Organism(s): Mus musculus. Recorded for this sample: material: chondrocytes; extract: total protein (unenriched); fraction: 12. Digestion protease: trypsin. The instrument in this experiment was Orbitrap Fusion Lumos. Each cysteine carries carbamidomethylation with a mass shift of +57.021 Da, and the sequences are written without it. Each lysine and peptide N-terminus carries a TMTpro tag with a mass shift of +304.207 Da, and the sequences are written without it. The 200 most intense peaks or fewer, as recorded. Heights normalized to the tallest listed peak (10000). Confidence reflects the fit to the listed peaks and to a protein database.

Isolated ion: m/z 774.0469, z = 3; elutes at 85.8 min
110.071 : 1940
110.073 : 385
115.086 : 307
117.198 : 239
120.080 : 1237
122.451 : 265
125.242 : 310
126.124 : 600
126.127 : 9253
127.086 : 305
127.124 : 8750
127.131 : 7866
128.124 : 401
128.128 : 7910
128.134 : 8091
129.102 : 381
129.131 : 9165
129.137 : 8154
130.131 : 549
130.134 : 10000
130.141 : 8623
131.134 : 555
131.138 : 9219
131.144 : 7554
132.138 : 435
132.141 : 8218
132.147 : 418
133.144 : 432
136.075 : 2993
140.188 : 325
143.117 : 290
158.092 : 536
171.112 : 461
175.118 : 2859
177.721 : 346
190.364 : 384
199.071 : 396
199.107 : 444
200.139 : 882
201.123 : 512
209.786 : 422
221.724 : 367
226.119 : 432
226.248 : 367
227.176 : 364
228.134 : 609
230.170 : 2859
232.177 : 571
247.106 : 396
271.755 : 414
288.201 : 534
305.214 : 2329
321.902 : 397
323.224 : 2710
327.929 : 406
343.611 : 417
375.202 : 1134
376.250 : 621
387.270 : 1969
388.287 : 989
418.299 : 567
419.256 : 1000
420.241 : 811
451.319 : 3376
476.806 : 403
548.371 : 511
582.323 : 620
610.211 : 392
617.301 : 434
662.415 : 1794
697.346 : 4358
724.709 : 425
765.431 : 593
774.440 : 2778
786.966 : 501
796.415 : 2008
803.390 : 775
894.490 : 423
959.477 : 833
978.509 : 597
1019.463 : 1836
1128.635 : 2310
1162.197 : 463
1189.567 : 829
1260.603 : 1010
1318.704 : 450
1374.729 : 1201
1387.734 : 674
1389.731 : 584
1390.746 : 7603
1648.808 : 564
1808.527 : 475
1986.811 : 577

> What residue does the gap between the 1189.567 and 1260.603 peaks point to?
Measured gap 71.036 versus residue mass 71.037: a match to alanine (A).

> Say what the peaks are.
175.118: y1 +R
803.390: y6
1019.463: y8 +SE
1189.567: y10 +GL
1260.603: y11 +A
419.256: b1 +N
582.323: b2 +Y
697.346: b3 +D
796.415: b4 +V
959.477: b5 +Y
158.092: y1-17
136.075: immonium Y
305.214: tag ion
126.124: reporter
126.127: reporter
127.124: reporter
127.131: reporter
128.124: reporter
128.128: reporter
128.134: reporter
129.131: reporter
129.137: reporter
130.131: reporter
130.134: reporter
130.141: reporter
131.134: reporter
131.138: reporter
131.144: reporter
132.138: reporter
132.141: reporter
132.147: reporter
133.144: reporter

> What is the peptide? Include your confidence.
NYDVYTAGLSEEEQLER
Reliability: secure, 99%

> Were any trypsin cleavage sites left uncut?
No site was missed.

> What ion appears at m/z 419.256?
The peak at m/z 419.256 belongs to b1, i.e. the first residue (N), charge 1+.